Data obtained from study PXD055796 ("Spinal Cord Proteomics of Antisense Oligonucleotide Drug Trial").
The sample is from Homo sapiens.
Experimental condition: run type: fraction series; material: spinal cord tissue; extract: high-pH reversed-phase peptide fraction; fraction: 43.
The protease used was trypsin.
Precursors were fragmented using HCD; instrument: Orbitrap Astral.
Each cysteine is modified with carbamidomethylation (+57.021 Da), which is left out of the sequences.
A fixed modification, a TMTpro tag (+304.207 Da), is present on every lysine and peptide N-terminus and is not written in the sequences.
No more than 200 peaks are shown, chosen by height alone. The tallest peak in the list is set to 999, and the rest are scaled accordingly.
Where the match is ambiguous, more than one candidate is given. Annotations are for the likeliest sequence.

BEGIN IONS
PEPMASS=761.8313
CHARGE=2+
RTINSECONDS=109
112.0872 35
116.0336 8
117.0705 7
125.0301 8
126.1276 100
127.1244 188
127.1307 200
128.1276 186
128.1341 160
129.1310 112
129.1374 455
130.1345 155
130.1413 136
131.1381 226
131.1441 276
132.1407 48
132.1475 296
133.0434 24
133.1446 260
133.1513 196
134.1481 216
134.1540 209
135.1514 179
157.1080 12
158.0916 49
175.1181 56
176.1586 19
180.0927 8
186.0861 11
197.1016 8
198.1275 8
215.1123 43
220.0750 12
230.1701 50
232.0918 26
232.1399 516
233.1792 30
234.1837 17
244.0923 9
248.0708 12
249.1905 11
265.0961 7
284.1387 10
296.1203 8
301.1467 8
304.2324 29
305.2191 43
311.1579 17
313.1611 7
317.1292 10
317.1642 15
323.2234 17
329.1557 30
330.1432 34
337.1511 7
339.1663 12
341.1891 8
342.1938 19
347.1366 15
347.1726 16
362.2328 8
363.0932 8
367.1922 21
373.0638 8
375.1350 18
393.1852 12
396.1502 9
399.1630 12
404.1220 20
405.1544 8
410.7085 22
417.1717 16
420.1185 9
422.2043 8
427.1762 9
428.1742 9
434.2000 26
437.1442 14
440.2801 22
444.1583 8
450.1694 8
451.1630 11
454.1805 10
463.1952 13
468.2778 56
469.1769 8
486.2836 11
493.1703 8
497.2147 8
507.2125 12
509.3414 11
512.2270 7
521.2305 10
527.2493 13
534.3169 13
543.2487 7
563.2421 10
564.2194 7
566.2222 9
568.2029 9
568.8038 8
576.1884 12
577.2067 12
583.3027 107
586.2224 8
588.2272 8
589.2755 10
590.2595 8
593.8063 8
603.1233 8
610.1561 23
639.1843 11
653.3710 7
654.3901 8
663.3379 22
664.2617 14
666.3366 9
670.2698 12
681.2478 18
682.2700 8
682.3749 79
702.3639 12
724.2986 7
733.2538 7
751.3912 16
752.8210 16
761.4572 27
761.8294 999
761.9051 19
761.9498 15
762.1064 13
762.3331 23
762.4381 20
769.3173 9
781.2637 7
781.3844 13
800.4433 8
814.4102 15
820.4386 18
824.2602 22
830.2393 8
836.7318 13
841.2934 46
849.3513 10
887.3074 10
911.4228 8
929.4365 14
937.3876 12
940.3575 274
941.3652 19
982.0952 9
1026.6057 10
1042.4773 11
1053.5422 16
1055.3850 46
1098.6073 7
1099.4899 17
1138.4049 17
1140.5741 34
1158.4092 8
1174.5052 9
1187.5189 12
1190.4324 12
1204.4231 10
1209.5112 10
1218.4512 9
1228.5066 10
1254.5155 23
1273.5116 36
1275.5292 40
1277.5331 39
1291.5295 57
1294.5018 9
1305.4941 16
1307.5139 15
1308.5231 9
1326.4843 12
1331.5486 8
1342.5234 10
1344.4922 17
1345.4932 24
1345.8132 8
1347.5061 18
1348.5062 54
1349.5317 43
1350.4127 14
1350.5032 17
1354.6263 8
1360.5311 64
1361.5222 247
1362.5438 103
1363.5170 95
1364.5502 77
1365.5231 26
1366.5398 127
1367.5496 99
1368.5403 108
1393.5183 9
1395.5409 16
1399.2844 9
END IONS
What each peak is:
mz,ion
175.1181,y1 +R
232.1399,y2 +G
347.1726,y3 +D
434.2000,y4 +S
841.2934,y7 +CSC
940.3575,y8 +V
1055.3850,y9 +D
468.2778,b1 +Y
583.3027,b2 +D
682.3749,b3 +V
929.4365,b5 +CS
1291.5295,b8 +CSD
157.1080,y1-18
158.0916,y1-17
215.1123,y2-17
329.1557,y3-18
330.1432,y3-17
417.1717,y4-17
577.2067,y5-17
824.2602,y7-17
911.4228,b5-18
1273.5116,b8-18
440.2801,a1
654.3901,a3
752.8210,precursor-18^2+
761.8294,precursor^2+
220.0750,internal CS-28
248.0708,internal CS
347.1366,internal VCS
375.1350,internal DVC
420.1185,internal CSDG
112.0872,immonium R-17
133.0434,immonium C(cam)
126.1276,reporter ion
127.1244,reporter ion
127.1307,reporter ion
128.1276,reporter ion
128.1341,reporter ion
129.1310,reporter ion
129.1374,reporter ion
130.1345,reporter ion
130.1413,reporter ion
131.1381,reporter ion
131.1441,reporter ion
132.1407,reporter ion
132.1475,reporter ion
133.1446,reporter ion
133.1513,reporter ion
134.1481,reporter ion
134.1540,reporter ion
135.1514,reporter ion
941.3652,y8 isotope
Interpretation: YDVCSCSDGR
Certainty: firm
Explained intensity: 69% | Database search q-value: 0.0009 | From protein: von Willebrand factor (VWF, P04275) | Species: Homo sapiens | Measured neutral mass: 1521.648 Da